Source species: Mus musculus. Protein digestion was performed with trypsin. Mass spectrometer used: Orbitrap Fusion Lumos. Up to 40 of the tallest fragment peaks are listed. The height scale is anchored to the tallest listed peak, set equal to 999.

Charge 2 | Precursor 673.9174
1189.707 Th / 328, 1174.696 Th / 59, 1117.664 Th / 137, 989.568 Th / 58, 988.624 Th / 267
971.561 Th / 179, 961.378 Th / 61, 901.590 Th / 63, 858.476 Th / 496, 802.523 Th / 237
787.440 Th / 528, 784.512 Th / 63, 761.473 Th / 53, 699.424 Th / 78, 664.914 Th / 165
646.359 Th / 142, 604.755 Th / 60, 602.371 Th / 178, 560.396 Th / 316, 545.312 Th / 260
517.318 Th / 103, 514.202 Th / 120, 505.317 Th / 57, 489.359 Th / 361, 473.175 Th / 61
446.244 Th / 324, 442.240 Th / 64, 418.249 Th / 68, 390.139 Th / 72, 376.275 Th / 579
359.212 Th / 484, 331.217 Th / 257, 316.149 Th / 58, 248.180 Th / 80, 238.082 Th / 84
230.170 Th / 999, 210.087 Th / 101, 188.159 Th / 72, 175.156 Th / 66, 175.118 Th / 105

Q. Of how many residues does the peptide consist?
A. 8 amino acid residues.

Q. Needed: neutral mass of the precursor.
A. 1345.820 Da = 2 × (m/z − 1.00728).

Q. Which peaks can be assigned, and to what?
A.
- intact tag, 230.170
- int(SVE), 316.149
- a1, 331.217
- b1, 359.212
- y1, 376.275
- a2, 418.249
- b2, 446.244
- y2, 489.359
- a3, 517.318
- b3, 545.312
- y3, 560.396
- precursor-H2O²⁺, 664.914
- y5-H2O, 784.512
- b5, 787.440
- y5, 802.523
- b6, 858.476
- y6, 901.590
- b7, 971.561
- y7, 988.624

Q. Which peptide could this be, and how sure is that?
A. (+229.16)-ESVELALK(+229.16) (prob. 99%)

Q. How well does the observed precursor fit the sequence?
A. Referenced to the computed m/z of 673.9184, the error is -1.5 ppm.

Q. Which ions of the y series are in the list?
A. y1, y2, y3, y5, y6 and y7.

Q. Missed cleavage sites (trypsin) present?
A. Count: 0.

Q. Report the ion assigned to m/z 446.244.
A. The peak at m/z 446.244 belongs to b2, i.e. the first 2 residues (ES), charge 1+.